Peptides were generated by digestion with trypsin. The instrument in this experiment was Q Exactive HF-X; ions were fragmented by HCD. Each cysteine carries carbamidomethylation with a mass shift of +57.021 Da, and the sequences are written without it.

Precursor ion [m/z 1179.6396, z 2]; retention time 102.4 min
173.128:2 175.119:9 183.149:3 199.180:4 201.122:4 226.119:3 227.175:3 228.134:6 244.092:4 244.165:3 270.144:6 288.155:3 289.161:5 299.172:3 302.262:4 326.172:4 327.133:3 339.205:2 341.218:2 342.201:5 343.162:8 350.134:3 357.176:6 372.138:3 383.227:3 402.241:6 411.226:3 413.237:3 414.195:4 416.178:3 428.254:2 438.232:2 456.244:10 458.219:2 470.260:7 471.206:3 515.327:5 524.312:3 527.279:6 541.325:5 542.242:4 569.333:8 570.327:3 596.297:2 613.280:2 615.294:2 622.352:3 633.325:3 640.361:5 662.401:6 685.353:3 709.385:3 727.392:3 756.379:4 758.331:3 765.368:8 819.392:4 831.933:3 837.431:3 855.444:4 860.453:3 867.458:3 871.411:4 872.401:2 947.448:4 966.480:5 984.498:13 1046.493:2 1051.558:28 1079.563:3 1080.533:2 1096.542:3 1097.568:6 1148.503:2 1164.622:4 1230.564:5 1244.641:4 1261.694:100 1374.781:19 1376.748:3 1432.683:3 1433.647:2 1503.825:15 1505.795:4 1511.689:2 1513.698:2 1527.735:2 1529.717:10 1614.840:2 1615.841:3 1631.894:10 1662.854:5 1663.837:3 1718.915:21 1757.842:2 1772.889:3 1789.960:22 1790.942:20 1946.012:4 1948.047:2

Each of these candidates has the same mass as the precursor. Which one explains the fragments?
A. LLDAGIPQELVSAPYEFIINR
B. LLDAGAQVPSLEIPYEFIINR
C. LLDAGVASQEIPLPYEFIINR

C
Number of matched b and y ions: 11 for A, 12 for B and 24 for C.

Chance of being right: 99%
Peak identities: 1261.694 -> y_10 | 1051.558 -> y_8 | 1789.960 -> y_15 | 1718.915 -> y_14 | 1374.781 -> y_11 | 1503.825 -> y_12 | 984.498 -> b_10 | 1631.894 -> y_13 | 175.119 -> y_1 | 343.162 -> int(DAGV) | 569.333 -> b_6 | 470.260 -> b_5 | 662.401 -> y_5 | 357.176 -> int(LDAG) | 1097.568 -> b_11 | 402.241 -> y_3 | 228.134 -> int(IN) | 289.161 -> y_2 | 342.201 -> b_3 | 640.361 -> b_7 | 515.327 -> y_4 | 966.480 -> b_10-H2O | 244.092 -> int(DAG) | 1164.622 -> y_9 | 855.444 -> b_9 | 199.180 -> a_2 | 1946.012 -> y_17 | 416.178 -> int(ASQE) | 709.385 -> b_8-H2O | 727.392 -> b_8 | 299.172 -> int(AGVA) | 1615.841 -> y_13-NH3 M+1 | 413.237 -> b_4 | 227.175 -> b_2 | 837.431 -> b_9-H2O | 1772.889 -> y_15-NH3 | 1079.563 -> b_11-H2O | 622.352 -> b_7-H2O | 341.218 -> int(IIN) | 1614.840 -> y_13-NH3